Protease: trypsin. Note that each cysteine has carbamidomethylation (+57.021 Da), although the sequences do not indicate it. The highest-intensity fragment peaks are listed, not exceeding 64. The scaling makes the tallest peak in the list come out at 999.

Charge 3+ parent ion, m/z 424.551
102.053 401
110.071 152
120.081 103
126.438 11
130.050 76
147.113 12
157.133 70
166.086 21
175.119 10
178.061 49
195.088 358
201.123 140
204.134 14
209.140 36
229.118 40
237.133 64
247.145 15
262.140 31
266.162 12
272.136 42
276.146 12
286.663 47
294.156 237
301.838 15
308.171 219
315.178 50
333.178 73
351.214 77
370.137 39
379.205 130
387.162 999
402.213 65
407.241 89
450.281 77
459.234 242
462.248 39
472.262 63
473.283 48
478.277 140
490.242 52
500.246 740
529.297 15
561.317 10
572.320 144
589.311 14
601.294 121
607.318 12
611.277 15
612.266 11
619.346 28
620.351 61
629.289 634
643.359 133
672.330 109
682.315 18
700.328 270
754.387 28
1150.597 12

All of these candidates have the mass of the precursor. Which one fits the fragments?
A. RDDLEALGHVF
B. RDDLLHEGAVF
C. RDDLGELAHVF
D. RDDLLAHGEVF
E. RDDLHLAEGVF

Option A: RDDLEALGHVF.

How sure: very strong
Labelled peaks: 166.086 [y(1)] | 402.213 [y(3)] | 459.234 [y(4)] | 572.320 [y(5)] | 286.663 [y(5) 2+] | 643.359 [y(6)] | 272.136 [b(2)] | 387.162 [b(3)] | 500.246 [b(4)] | 629.289 [b(5)] | 700.328 [b(6)] | 247.145 [y(2)-H2O] | 754.387 [y(7)-H2O] | 370.137 [b(3)-NH3] | 611.277 [b(5)-H2O] | 612.266 [b(5)-NH3] | 682.315 [b(6)-H2O] | 601.294 [a(5)] | 672.330 [a(6)] | 195.088 [int. GH] | 201.123 [int. DL-CO] | 209.140 [int. HV-CO] | 229.118 [int. DL] | 237.133 [int. HV] | 294.156 [int. GHV] | 308.171 [int. LGH] | 407.241 [int. LGHV] | 110.071 [Imm-H] | 120.081 [Imm-F]